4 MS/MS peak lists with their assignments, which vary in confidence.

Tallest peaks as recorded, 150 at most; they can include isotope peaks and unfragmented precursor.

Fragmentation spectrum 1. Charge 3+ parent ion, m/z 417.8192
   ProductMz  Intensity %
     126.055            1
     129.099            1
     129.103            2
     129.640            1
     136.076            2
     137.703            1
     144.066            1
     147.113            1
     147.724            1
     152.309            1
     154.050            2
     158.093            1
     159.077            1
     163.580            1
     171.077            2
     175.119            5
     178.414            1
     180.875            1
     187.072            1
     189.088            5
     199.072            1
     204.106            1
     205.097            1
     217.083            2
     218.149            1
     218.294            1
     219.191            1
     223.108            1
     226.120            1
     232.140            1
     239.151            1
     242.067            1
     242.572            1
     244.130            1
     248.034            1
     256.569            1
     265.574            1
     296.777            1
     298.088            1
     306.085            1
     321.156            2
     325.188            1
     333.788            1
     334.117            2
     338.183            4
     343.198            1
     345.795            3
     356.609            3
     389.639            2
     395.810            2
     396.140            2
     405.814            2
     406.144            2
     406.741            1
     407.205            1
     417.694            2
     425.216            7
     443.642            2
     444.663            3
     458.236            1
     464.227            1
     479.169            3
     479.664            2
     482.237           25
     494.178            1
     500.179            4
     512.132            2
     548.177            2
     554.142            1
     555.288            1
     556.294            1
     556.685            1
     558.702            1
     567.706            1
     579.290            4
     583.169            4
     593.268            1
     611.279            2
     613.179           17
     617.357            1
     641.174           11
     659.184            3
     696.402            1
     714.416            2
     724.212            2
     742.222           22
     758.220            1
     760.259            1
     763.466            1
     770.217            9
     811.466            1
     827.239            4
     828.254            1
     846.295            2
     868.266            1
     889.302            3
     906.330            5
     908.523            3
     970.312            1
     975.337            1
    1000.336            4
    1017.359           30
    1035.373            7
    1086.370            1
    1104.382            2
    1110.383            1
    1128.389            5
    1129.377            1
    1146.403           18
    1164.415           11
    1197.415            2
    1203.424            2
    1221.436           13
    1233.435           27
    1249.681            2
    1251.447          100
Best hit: SEEQEEGSYR + a calcium ion in place of two protons (+37.947 Da) (site open)
Estimated confidence: 90%
Precursor neutral mass: 1250.436 Da
Assignments:
prec	1251.45
y(8)-H2O	1017.36
y(4)	482.24
a(6)	742.22
y(9)-H2O	1146.40
a(5)	613.18
b(5)	641.17
y(9)	1164.42
b(6)	770.22
y(8)	1035.37
y(3)	425.22
y(1)	175.12
y(7)	906.33
a(2)	189.09
y(2)	338.18
b(7)	827.24
y(7)-H2O++	444.66
y(7)-NH3	889.30
y(8)+++	345.80
b(2)	217.08
imm Y	136.08
y(6)++	389.64
y(5)	611.28
y(2)-NH3	321.16
y(3)-H2O	407.21
y(4)-H2O	464.23
y(6)-H2O	760.26
y(5)-H2O	593.27
y(1)-NH3	158.09
y(3)-H2O++	204.11
int. EEQE(ca)	554.14
b(2)-H2O	199.07

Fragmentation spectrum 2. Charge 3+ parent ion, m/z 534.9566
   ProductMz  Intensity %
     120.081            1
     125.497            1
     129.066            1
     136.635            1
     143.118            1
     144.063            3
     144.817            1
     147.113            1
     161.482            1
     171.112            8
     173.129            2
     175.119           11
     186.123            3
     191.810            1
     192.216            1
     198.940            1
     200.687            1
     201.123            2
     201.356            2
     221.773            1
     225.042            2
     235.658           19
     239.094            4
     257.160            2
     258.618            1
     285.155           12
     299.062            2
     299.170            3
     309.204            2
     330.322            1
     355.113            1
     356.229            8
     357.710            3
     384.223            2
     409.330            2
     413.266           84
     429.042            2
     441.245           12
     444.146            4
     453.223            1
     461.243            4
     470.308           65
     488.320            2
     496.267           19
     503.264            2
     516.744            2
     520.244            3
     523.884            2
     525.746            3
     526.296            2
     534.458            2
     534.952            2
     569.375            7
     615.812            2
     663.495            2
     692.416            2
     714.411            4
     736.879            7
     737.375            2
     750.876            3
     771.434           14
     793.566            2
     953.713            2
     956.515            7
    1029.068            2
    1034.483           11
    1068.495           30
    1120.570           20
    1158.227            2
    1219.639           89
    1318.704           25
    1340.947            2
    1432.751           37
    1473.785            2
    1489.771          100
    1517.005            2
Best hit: LGNVVEGNTQVPVVR with a sodium ion in place of a proton (+21.982 Da); the site is not settled
Estimated confidence: 90%
Precursor neutral mass: 1601.848 Da
Assignments:
y(14)	1489.77
y(11)	1219.64
y(4)	470.31
y(13)	1432.75
y(12)	1318.70
y(10)	1120.57
y(4)++	235.66
b(3)	285.16
y(1)	175.12
b(10)	1034.48
y(3)-NH3	356.23
b(2)	171.11
y(14)-NH3++	736.88
y(5)	569.38
a(3)	257.16
y(14)-NH3++ isotope	737.38
b(4)	384.22
a(2)	143.12

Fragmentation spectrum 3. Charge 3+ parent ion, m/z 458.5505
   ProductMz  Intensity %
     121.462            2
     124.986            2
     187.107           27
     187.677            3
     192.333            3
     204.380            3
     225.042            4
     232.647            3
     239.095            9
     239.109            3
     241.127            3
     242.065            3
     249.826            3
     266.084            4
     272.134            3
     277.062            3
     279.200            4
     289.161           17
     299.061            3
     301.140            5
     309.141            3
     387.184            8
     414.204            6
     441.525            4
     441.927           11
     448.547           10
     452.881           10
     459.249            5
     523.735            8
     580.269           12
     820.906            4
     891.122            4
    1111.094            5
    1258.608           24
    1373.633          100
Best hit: DVLSVAFSLDNR, carrying a calcium ion in place of two protons (+37.947 Da) at an undetermined site
Estimated confidence: 35%
Next best: another sequence or form (65%)
Precursor neutral mass: 1372.630 Da
Assignments:
prec	1373.63
a(2)	187.11
y(11)	1258.61
y(2)	289.16
y(10)++	580.27
prec-NH3+++	452.88
y(10)+++	387.18
y(9)++	523.74
y(2)-NH3	272.13

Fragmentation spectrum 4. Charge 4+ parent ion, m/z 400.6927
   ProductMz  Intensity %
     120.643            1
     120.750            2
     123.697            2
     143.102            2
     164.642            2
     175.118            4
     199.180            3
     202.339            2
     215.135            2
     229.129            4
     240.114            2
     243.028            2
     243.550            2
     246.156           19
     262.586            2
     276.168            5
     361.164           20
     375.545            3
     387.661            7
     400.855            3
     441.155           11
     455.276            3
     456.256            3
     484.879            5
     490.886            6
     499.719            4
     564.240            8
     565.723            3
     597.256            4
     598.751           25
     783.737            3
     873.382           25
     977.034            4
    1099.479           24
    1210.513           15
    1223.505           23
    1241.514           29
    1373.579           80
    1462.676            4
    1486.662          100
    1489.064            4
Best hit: ILYEMGGVPENIAR + a calcium ion in place of two protons (+37.947 Da) (site open)
Estimated confidence: 40%
Next best: another sequence or form (60%)
Precursor neutral mass: 1598.742 Da
Assignments:
y(13)	1486.66
y(12)	1373.58
b(11)	1241.51
b(11)-H2O	1223.51
y(2)	246.16
y(11)	1210.51
y(1)	175.12
y(2)-NH3	229.13
a(2)	199.18
y(4)-NH3	456.26

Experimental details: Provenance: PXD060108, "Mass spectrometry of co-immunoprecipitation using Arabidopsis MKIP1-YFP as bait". organism=Arabidopsis thaliana. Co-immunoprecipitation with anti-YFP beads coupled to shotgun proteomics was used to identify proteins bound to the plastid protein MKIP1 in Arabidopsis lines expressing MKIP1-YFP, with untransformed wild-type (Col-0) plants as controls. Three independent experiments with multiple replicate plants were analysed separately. Soluble leaf proteins immunoprecipitated with anti-YFP µMACS beads; TCA precipitation, microwave trypsin digestion, optional Phoenix cleanup; nanoAcquity C18 90-min gradient, Q Exactive DDA top12 HCD; MaxQuant. Proteins were subjected to digestion with trypsin. The mass spectrometer used for acquisition was Q Exactive. Note that fragments of known charge are reported as if singly charged.